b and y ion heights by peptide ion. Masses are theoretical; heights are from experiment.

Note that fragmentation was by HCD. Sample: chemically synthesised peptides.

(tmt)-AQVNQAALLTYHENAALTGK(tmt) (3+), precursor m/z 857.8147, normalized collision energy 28
(376.276,12) y1
(433.297,38) y2
(534.345,75) y3
(585.327,62) y9^2
(647.429,50) y4
(666.859,25) y10^2
(717.383,25) y11^2
(718.466,75) y5
(770.436,62) b5
(773.925,12) y12^2
(789.503,38) y6
(834.949,100) b13^2
(841.473,12) b6
(891.970,50) b14^2
(903.546,88) y7
(912.510,50) b7
(927.489,75) b15^2
(963.008,75) b16^2
(1019.550,38) b17^2
(1025.594,38) b8
(1032.589,62) y8
(1138.678,25) b9
(1169.648,50) y9
(1239.726,25) b10
(1332.711,12) y10
(1402.789,12) b11
(1433.759,25) y11

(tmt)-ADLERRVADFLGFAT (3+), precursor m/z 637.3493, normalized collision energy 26
(120.066,9) y1
(191.103,11) y2
(395.193,3) y4
(416.234,28) b2
(485.785,4) b6^2
(508.277,3) y5
(535.319,2) b7^2
(626.844,21) y11^2
(628.351,100) b9^2
(655.345,18) y6
(658.361,10) b4
(747.907,40) y13^2
(758.428,3) b11^2
(786.938,10) b12^2
(860.473,23) b13^2
(895.991,16) b14^2

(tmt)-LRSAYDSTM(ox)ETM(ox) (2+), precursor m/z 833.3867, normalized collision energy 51
(166.053,59) y1
(267.101,14) y2
(343.254,33) b1
(468.261,100) b6^2
(499.355,12) b2
(511.777,12) b7^2
(562.301,6) b8^2
(586.387,6) b3
(657.424,10) b4
(820.488,12) b5
(935.515,64) b6
(1022.547,7) b7
(1123.594,4) b8

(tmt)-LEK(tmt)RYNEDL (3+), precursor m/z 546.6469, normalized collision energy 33
(132.102,30) y1
(247.129,40) y2
(343.254,20) b1
(415.281,30) b3^2
(472.297,60) b2
(493.332,30) b4^2
(574.863,10) b5^2
(583.822,100) y7^2
(648.343,30) y8^2
(753.919,20) b8^2

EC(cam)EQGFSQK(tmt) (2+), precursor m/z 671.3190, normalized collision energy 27
(290.081,19) b2
(376.276,45) y1
(419.123,12) b3
(462.261,8) y6^2
(504.334,29) y2
(526.782,5) y7^2
(547.182,5) b4
(591.366,100) y3
(604.203,6) b5
(606.798,6) y8^2
(738.435,23) y4
(751.272,5) b6
(795.456,71) y5
(923.515,22) y6
(1052.557,9) y7

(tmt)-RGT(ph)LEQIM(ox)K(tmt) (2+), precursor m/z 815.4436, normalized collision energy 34
(376.276,100) y1
(386.271,87) b1
(443.293,22) b2
(523.311,31) y2
(624.307,16) b3
(636.395,18) y3
(737.391,18) b4
(764.454,32) y4
(866.433,33) b5
(893.496,23) y5
(994.492,18) b6
(1006.580,71) y6
(1107.576,12) b7

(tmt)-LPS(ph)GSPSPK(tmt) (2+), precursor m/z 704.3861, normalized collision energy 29
(329.210,2) y4^2
(343.254,100) b1
(376.276,6) y1
(440.307,2) b2
(473.328,28) y2
(533.263,9) y8^2
(560.361,3) y3
(607.305,2) b3
(657.413,32) y4
(744.445,3) y5
(751.359,5) b5
(801.467,15) y6
(935.444,1) b7
(1065.518,8) y8

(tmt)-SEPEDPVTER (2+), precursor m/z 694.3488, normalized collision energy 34
(175.119,11) y1
(304.162,1) y2
(317.202,5) b1
(405.209,1) y3
(446.245,20) b2
(601.330,100) y5
(672.340,7) b4
(716.357,3) y6
(787.367,77) b5
(884.420,1) b6
(942.453,11) y8
(983.488,3) b7
(1071.495,2) y9
(1084.536,1) b8
(1213.579,3) b9

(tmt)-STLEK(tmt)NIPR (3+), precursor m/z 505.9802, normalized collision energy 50
(175.119,100) y1
(193.132,2) y3^2
(272.172,87) y2
(317.202,50) b1
(385.256,18) y3
(418.250,92) b2
(428.782,4) y5^2
(493.303,2) y6^2
(499.299,14) y4
(509.321,35) b5^2
(531.334,62) b3
(549.845,2) y7^2
(566.342,18) b6^2
(660.377,68) b4
(671.411,3) b8^2
(856.557,3) y5
(985.599,2) y6
(1131.677,3) b6

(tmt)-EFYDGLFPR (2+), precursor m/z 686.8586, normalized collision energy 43
(175.119,24) y1
(272.172,32) y2
(359.213,42) b1
(419.240,7) y3
(506.281,25) b2
(532.324,3) y4
(589.346,100) y5
(669.345,12) b3
(704.373,5) y6
(784.371,40) b4
(841.393,58) b5
(867.436,5) y7
(954.477,19) b6
(1014.504,10) y8
(1101.545,2) b7